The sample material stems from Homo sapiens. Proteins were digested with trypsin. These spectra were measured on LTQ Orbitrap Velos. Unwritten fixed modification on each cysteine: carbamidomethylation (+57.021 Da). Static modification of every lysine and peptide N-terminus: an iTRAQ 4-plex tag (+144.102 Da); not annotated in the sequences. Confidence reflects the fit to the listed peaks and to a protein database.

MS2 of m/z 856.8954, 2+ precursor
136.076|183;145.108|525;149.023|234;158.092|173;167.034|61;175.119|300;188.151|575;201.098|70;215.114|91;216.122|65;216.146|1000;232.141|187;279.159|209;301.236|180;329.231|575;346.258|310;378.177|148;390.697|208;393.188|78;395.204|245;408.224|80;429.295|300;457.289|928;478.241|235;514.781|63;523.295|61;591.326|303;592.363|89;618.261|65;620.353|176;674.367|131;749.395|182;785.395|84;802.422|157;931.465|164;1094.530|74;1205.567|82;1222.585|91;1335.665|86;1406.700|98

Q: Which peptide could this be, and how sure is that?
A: ALQYEQT[Phospho]LM[Oxidation]YGR (near certain)

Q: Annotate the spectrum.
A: 136.076 -> Imm-Y; 145.108 -> whole tag; 158.092 -> y1-NH3; 175.119 -> y1; 188.151 -> a1; 215.114 -> y2-NH3; 216.146 -> b1; 232.141 -> y2; 301.236 -> a2; 329.231 -> b2; 378.177 -> y3-NH3; 395.204 -> y3; 429.295 -> a3; 457.289 -> b3; 478.241 -> y4-CH4SO; 591.326 -> y5-CH4SO; 592.363 -> a4; 620.353 -> b4; 749.395 -> b5